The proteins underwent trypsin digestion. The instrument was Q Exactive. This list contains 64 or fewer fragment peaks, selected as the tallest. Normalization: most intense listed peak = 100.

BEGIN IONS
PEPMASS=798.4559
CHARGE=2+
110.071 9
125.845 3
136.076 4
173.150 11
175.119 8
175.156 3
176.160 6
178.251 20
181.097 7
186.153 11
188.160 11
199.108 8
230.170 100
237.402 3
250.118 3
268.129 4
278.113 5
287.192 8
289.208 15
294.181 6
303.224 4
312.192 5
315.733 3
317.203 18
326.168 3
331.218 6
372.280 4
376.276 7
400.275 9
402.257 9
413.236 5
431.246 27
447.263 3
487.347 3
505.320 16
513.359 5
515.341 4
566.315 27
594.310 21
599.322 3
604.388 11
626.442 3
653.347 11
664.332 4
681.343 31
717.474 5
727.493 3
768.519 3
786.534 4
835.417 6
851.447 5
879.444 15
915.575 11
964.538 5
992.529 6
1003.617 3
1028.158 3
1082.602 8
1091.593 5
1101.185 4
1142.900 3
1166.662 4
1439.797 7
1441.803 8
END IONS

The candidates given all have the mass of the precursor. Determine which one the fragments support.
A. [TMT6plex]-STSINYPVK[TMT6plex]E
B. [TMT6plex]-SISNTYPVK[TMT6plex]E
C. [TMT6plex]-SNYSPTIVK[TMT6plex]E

(C)
Matched b and y fragment ions: 5 for A, 5 for B and 11 for C.

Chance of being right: 0.99
Explained peaks:
y(2): 505.320
y(3): 604.388
y(4): 717.474
y(6): 915.575
b(1): 317.203
b(2): 431.246
b(3): 594.310
b(4): 681.343
b(6): 879.444
b(7): 992.529
b(8): 1091.593
b(2)-H2O: 413.236
a(1): 289.208
a(3): 566.315
a(4): 653.347
a(6): 851.447
a(7): 964.538
int PTI-H2O: 294.181
int PTI: 312.192
int PTIVK[TMT6plex]: 768.519
immonium Y: 136.076
intact tag: 230.170